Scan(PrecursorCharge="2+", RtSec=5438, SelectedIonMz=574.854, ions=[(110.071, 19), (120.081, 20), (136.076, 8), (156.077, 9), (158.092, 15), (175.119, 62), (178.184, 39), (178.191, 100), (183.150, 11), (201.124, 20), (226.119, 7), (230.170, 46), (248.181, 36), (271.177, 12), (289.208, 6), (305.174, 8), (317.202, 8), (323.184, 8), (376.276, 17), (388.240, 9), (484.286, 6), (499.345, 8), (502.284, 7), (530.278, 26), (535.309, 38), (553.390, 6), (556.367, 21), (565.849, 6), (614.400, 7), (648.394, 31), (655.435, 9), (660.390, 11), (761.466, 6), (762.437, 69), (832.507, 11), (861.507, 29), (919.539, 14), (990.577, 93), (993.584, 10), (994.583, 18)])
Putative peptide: (+229.16)-SAFLNVLR
ID confidence: very strong
Modifications: a TMT 6/10/11-plex tag on the N-terminus | Chemical formula: C50[13C]4H90N13[15N]O13 | Theoretical neutral mass: 1147.6916 Da | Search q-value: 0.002 | Protein's organism: Homo sapiens
Annotation: F immonium at 120.081; y1-NH3 at 158.092; y1 at 175.119; cleaved tag at 230.170; y2-NH3 at 271.177; a1 at 289.208; b1 at 317.202; b2 at 388.240; y4-NH3 at 484.286; b3 at 535.309; parent-H2O++ at 565.849; y5 at 614.400; b4 at 648.394; y6 at 761.466; b5 at 762.437; y7 at 832.507; b6 at 861.507

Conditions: Origin (species): Homo sapiens. Digestion enzyme: trypsin. Instrument used: Q Exactive. Fragmentation used: HCD.